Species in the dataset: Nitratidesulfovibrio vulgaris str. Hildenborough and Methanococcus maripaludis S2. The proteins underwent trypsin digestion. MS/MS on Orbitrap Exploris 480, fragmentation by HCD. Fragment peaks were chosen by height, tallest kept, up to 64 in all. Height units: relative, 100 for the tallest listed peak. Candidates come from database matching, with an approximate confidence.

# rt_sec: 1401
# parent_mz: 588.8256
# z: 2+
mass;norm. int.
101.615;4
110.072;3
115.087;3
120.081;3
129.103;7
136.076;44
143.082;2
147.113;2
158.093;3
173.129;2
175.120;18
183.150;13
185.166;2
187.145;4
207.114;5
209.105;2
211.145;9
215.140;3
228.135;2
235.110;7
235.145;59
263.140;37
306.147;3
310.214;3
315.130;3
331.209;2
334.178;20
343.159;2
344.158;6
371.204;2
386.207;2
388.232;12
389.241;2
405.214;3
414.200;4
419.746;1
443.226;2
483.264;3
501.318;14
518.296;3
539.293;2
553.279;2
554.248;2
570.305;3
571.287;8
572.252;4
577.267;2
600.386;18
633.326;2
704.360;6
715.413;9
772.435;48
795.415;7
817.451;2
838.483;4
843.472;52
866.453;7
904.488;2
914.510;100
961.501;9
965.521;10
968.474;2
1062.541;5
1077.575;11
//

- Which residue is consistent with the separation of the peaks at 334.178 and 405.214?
  Between the peaks lies a gap of 71.036, matching alanine (A), for which the residue mass is 71.037.

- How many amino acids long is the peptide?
  Length: 12 residues.

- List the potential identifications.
  VYAAGDVIGGVR
Probability correct: 99%
Not ruled out: none found

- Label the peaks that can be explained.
  115.087 [internal AA-CO]; 136.076 [imm. Y]; 143.082 [internal AA]; 158.093 [y1-NH3+]; 175.120 [y1+]; 207.114 [internal YA-CO]; 228.135 [internal IGG]; 235.110 [internal YA]; 235.145 [a2+]; 263.140 [b2+]; 306.147 [internal YAA]; 315.130 [internal AAGD]; 331.209 [y3+]; 334.178 [b3+]; 371.204 [y4-NH3+]; 388.232 [y4+]; 405.214 [b4+]; 501.318 [y5+]; 539.293 [y11++]; 577.267 [b6+]; 600.386 [y6+]; 715.413 [y7+]; 772.435 [y8+]; 843.472 [y9+]; 914.510 [y10+]; 1077.575 [y11+]

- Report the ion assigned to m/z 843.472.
  The peak at m/z 843.472 is assigned to y9+, which represents the last 9 residues (AGDVIGGVR), charge 1+.